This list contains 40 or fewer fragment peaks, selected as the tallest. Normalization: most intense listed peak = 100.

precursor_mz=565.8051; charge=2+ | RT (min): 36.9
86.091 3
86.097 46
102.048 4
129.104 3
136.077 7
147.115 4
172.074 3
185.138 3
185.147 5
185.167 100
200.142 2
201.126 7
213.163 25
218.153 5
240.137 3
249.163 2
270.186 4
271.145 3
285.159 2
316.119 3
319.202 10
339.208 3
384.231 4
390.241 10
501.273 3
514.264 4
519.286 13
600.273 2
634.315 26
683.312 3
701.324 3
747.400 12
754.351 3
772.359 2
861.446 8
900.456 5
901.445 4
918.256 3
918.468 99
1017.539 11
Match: LVGNIDEATAK, 99%
Mass error: -2.0 ppm; Intensity explained: 89%; From protein: ATP synthase subunit beta, chloroplastic (atpB, P19366); Position in protein: 476-486; Precursor neutral mass: 1129.596 Da; Peptide ends: one end was not made by the enzyme
Fragment ions: 147.115 -> y1+; 218.153 -> y2+; 319.202 -> y3+; 390.241 -> y4+; 519.286 -> y5+; 634.315 -> y6+; 747.400 -> y7+; 861.446 -> y8+; 918.468 -> y9+; 1017.539 -> y10+; 213.163 -> b2+; 270.186 -> b3+; 384.231 -> b4+; 129.104 -> y1-H2O+; 200.142 -> y2-H2O+; 201.126 -> y2-NH3+; 501.273 -> y5-H2O+; 900.456 -> y9-H2O+; 901.445 -> y9-NH3+; 185.167 -> a2+; 172.074 -> internal-GN; 271.145 -> internal-VGN; 285.159 -> internal-GNI; 316.119 -> internal-DEA; 86.097 -> immonium L/I

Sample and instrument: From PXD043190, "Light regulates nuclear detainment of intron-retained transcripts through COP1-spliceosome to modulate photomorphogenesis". The biological source of the sample is Arabidopsis thaliana. The sample: genotype: DCS3 overexpression (HA tag); treatment: immunoprecipitation bait DCS3 (HA tag). For digestion, trypsin was used. Instrument = Orbitrap Fusion; fragmentation = HCD.